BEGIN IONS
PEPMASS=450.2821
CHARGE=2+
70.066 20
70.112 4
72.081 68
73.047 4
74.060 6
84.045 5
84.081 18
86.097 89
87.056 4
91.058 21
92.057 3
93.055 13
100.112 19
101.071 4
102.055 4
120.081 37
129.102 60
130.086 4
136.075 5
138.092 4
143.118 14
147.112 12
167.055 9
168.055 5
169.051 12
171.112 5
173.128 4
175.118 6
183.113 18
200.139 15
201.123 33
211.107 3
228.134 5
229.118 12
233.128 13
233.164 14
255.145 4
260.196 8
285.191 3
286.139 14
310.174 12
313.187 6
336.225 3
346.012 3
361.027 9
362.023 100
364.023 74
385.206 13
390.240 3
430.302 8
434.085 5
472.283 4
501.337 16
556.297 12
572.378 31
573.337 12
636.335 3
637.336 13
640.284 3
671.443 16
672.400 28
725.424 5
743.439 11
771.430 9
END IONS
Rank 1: EVVAAGLIK [firm, 99%]
Mods: none | Elemental formula: C41H74N10O12 | Theoretical neutral mass: 898.5488 Da | Mass error: +1.0 ppm | Share of listed intensity explained: 41% | Taxon: Flavobacterium johnsoniae | Order not fixed by the main ion series: E1-V2, G6-L7
Fragment annotation: imm. V (72.08), imm. E-H2O (84.05), imm. K-NH3 (84.08), imm. L/I (86.10), a(1) (102.06), y(1)-H2O (129.10), y(1)-NH3 (130.09), y(1) (147.11), a(2) (201.12), b(2)-H2O (211.11), b(2) (229.12), y(2) (260.20), b(3)-H2O (310.17), internal-AAGL (313.19), y(7) 2+ (336.23), y(4) (430.30), y(5) (501.34), y(6) (572.38), y(7) (671.44)

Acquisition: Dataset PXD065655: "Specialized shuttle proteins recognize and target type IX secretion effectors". The sample derives from Flavobacterium johnsoniae. Conditions of this sample: strain: CJ1827 (streptomycin-resistant derivative of ATCC 17061); material: cell lysate; medium: Casitone Yeast Extract (CYE); extract: anti-GFP co-immunoprecipitation after DSSO cross-linking. Proteolysis was carried out with trypsin. Mass spectrometer: Q Exactive Plus. Processing: isotope clusters collapsed and converted to charge 1; other peaks left as measured.